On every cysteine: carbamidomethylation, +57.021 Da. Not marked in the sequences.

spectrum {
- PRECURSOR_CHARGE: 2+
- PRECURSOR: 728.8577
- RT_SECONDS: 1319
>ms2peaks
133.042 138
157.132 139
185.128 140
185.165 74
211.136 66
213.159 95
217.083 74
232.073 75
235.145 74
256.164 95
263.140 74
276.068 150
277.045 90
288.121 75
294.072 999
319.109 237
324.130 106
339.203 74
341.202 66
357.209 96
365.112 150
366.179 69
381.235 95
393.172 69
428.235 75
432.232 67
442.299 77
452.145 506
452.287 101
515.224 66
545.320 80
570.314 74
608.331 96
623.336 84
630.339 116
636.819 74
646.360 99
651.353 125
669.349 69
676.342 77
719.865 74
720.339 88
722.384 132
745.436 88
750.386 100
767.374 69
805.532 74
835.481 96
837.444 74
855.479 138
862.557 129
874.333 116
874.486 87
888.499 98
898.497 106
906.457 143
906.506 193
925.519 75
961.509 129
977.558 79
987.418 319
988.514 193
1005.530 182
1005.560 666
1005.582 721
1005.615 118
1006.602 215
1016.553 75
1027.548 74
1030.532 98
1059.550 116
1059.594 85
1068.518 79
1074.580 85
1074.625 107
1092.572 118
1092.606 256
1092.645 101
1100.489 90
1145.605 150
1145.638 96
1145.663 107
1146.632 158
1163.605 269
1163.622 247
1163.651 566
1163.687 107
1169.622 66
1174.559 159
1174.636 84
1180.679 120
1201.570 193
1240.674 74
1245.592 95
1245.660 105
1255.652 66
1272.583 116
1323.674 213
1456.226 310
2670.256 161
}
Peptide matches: {"ALATLIDHAVSACD": 0.99}
PTMs: only the fixed ones; Precursor mass error: -1.3 ppm; Precursor neutral mass: 1455.701 Da; Order not shown by the fragments: A1-L2, D7-H8
What each peak is:
294.072 → y2
365.112 → y3
452.145 → y4
874.333 → y8
987.418 → y9
1100.489 → y10
1201.570 → y11
1272.583 → y12
185.128 → b2
256.164 → b3
357.209 → b4
835.481 → b8
906.506 → b9
1005.582 → b10
1092.606 → b11
1163.651 → b12
1323.674 → b13
276.068 → y2-H2O
339.203 → b4-H2O
452.287 → b5-H2O
888.499 → b9-H2O
1074.580 → b11-H2O
1145.638 → b12-H2O
157.132 → a2
719.865 → precursor-H2O++
720.339 → precursor-NH3++
232.073 → int. AC
319.109 → int. SAC
324.130 → int. DHA
366.179 → int. IDH
133.042 → Imm-C(cam)
1006.602 → b10 isotope

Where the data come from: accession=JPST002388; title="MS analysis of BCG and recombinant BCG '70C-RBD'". Enzyme: trypsin. For these measurements the instrument was TripleTOF 5600.